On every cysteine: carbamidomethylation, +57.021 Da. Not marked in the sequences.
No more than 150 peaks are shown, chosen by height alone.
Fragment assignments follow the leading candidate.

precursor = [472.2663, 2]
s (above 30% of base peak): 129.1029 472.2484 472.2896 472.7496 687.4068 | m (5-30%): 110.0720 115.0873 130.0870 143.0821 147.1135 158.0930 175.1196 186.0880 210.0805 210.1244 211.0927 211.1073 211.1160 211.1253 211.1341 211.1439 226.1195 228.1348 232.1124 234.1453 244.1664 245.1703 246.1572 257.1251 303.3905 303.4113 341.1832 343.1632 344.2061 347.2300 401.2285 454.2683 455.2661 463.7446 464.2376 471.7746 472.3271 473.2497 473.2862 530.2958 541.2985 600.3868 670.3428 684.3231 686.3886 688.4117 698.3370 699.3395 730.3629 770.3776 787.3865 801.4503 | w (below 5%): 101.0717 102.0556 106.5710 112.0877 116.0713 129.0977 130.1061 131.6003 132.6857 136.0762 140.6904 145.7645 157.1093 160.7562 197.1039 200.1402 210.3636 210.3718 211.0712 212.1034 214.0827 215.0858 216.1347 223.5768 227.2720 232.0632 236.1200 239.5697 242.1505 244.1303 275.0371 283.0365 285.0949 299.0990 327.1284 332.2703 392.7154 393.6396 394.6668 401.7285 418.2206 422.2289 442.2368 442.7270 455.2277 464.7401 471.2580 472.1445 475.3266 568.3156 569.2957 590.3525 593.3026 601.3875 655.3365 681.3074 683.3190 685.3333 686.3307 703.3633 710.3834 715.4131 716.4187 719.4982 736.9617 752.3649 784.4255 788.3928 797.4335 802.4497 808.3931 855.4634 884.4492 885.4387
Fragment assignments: 115.0873 (a2), 129.1029 (y1-H2O), 130.0870 (y1-NH3), 130.1061 (y1-H2O 13C), 143.0821 (b2), 147.1135 (y1), 216.1347 (y2-H2O), 234.1453 (y2), 257.1251 (b3), 327.1284 (internal-NPD), 341.1832 (internal-PDK), 344.2061 (y6(2+)), 347.2300 (y3), 392.7154 (y7-NH3(2+)), 401.2285 (y7(2+)), 401.7285 (y7(2+) 13C), 454.2683 (internal-PDKI), 455.2277 (internal-NPDK), 475.3266 (y4), 541.2985 (internal-PDKIS), 590.3525 (y5), 687.4068 (y6), 688.4117 (y6 13C), 710.3834 (b7), 784.4255 (y7-NH3), 801.4503 (y7), 802.4497 (y7 13C), 855.4634 (y8-NH3)
Putative IDs:
  AANPDKISK	high, 99%
Elemental formula: C40H70N12O14
Theoretical neutral mass: 942.5134 Da
Precursor mass error: +4.9 ppm
Explained intensity: 29%
Bond coverage: 7 of 8
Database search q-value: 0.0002
Protein: Succinate dehydrogenase [ubiquinone] flavoprotein subunit, mitochondrial (SdhA, Q94523)
Position in protein: 42-50
Precursor neutral mass: 942.518 Da
Order not fixed by the main ion series: none

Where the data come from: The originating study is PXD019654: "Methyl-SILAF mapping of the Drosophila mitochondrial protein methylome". Taxon: Drosophila melanogaster. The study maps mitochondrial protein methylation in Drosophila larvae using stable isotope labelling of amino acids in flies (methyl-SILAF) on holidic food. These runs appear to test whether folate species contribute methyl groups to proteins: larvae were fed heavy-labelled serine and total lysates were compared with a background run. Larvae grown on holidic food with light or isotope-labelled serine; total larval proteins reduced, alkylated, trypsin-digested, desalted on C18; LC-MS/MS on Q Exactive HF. Protease for the digest: trypsin. Fragmentation technique: HCD.